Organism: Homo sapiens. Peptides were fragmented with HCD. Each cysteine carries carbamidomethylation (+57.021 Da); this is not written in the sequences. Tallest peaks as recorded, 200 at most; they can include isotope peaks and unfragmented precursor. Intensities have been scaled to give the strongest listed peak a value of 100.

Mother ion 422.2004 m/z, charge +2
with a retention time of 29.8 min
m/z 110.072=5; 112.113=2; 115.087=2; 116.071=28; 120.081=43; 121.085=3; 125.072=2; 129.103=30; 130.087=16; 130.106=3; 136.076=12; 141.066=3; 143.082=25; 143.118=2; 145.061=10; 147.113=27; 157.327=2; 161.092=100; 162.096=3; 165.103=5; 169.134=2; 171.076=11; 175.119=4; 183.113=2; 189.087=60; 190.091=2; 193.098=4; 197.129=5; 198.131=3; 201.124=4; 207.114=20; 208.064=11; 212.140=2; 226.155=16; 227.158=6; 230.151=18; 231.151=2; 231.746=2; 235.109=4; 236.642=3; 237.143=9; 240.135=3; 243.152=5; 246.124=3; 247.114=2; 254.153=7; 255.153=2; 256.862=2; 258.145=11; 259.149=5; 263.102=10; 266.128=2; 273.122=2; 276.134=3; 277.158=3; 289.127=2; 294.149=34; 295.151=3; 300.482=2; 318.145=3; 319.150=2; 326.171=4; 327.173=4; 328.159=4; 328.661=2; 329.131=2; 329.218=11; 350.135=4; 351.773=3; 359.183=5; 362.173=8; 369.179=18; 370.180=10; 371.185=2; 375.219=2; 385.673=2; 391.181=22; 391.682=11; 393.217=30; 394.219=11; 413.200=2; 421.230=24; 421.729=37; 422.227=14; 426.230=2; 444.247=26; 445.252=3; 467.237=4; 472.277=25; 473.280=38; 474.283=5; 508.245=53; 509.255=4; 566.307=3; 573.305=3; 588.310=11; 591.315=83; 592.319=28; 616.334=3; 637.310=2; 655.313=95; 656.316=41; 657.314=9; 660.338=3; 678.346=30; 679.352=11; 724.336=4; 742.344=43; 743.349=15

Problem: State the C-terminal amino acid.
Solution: It is lysine (K).

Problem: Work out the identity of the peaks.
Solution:
120.081	imm F
121.085	imm F 13C
129.103	y1-H2O
130.087	y1-NH3
130.106	y1-H2O 13C
147.113	y1
161.092	a2
162.096	a2 13C
171.076	b2-H2O
189.087	b2
190.091	b2 13C
207.114	internal-SF-CO
230.151	y2-CH4SO
235.109	internal-SF
247.114	internal-VM(ox)
263.102	internal-FD
294.149	y2
295.151	y2 13C
318.145	b3-H2O
328.159	y5^2
328.661	y5^2 13C
329.218	y3-CH4SO
350.135	internal-SFD
362.173	internal-FDV
393.217	y3
394.219	y3 13C
413.200	precursor-H2O^2
444.247	y4-CH4SO
445.252	y4-CH4SO 13C
508.245	y4
591.315	y5-CH4SO
592.319	y5-CH4SO 13C
655.313	y5
656.316	y5 13C
657.314	y5 13C2
678.346	y6-CH4SO
679.352	y6-CH4SO 13C
724.336	y6-H2O
742.344	y6
743.349	y6 13C

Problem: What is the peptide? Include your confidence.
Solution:
* TSFDVM(ox)K (confidence 99%)

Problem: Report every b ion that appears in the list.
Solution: b2.